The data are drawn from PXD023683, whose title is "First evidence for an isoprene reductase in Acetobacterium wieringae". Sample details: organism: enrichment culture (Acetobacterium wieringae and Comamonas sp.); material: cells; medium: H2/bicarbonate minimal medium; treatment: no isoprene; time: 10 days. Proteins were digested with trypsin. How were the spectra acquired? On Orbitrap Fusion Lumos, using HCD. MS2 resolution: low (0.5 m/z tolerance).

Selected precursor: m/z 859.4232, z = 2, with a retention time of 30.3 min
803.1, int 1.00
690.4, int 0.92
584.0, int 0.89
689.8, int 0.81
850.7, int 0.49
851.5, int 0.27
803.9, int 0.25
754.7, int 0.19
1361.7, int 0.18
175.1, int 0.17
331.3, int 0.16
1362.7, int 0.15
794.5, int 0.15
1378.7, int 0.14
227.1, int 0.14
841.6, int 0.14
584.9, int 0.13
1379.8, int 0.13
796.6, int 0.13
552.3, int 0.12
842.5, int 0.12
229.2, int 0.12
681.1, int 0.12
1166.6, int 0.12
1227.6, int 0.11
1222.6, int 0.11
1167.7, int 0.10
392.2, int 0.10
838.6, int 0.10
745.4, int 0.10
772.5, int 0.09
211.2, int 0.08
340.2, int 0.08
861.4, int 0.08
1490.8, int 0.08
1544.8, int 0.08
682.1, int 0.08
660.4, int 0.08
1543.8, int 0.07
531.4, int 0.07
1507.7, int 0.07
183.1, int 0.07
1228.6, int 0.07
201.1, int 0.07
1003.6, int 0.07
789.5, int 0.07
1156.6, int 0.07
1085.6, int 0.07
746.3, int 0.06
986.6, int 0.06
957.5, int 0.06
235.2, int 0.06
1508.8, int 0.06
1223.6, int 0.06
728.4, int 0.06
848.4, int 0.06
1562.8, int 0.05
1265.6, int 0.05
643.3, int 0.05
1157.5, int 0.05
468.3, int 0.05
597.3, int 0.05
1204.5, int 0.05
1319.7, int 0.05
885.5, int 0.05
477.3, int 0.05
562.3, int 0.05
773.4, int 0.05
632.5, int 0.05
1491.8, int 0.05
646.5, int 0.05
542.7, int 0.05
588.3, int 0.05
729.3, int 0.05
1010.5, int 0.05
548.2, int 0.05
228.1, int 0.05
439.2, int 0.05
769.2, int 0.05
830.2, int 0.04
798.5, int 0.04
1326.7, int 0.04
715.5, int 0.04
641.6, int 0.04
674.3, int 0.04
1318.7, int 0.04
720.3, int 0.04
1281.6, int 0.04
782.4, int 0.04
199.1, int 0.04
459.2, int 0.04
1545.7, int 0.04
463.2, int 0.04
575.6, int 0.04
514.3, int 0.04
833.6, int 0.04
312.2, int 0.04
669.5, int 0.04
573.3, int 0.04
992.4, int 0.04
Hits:
1. IPEPDYTIEEAERR | 0.99
Elemental formula: C74H116N20O27
Monoisotopic mass: 1716.8319 Da
Mass error: -0.0 ppm
Share of listed intensity explained: 52%
Bonds covered: 11 of 13
Observed mass: 1716.832 Da
Order not fixed by the main ion series: T7-I8, A11-E12
Peaks accounted for: y1 at 175.1 | a2 at 183.1 | b2 at 211.2 | a3 at 312.2 | y2 at 331.3 | b3 at 340.2 | y4-17 at 514.3 | y4 at 531.4 | b5 at 552.3 | y9^2+ at 584.0 | y5-17 at 643.3 | y5 at 660.4 | y11^2+ at 689.8 | b6 at 715.5 | y12-18^2+ at 745.4 | b13^2+ or y6-17 at 772.5 | y6 at 789.5 | b7-18 at 798.5 | y13^2+ at 803.1 | precursor-18^2+ at 850.7 | y7-17 at 885.5 | y8-17 at 986.6 | y8 at 1003.6 | y9 at 1166.6 | y9 isotope at 1167.7 | y10 at 1281.6 | y11-17 at 1361.7 | y11-17 isotope at 1362.7 | y11 at 1378.7 | y11 isotope at 1379.8 | y12-17 at 1490.8 | y12-17 isotope at 1491.8 | y12 at 1507.7 | y12 isotope at 1508.8 | b13 at 1543.8 | b13 isotope at 1544.8